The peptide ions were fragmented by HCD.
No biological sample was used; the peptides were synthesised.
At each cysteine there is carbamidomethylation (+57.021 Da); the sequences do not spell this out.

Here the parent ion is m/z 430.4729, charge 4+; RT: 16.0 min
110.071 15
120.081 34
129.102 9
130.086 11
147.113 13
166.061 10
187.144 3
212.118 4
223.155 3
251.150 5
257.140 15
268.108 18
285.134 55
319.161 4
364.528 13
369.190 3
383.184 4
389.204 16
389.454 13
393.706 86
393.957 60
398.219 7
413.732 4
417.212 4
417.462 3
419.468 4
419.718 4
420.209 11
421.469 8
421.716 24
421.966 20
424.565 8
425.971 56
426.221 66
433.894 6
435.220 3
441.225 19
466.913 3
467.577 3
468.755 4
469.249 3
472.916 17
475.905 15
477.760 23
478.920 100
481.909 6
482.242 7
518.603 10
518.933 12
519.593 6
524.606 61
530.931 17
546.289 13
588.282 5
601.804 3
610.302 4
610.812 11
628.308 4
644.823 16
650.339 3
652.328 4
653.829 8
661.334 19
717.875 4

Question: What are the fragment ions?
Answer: {"110.071": "Imm-H", "120.081": "Imm-F", "129.102": "y1-H2O", "130.086": "y1-NH3", "147.113": "y1", "223.155": "int HL-CO", "251.150": "int HL", "257.140": "a2", "285.134": "b2", "319.161": "y3", "364.528": "y9^3", "383.184": "b6^2", "393.706": "y13^4", "393.957": "y13^4 M+1", "398.219": "b3", "413.732": "y7^2", "420.209": "y4", "425.971": "prec-H2O^4", "426.221": "prec-NH3^4", "433.894": "b10^3", "441.225": "y11^3", "467.577": "b11^3", "468.755": "y8-H2O^2", "469.249": "y8-NH3^2", "477.760": "y8^2", "478.920": "y12^3", "524.606": "y13^3", "546.289": "y9^2", "601.804": "y10-H2O^2", "610.302": "b5-H2O", "610.812": "y10^2", "628.308": "b5", "650.339": "b10^2", "652.328": "y11-H2O^2", "661.334": "y11^2", "717.875": "y12^2"}

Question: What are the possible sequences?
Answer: {"FHLTEHQRIHTGDK": "99%"}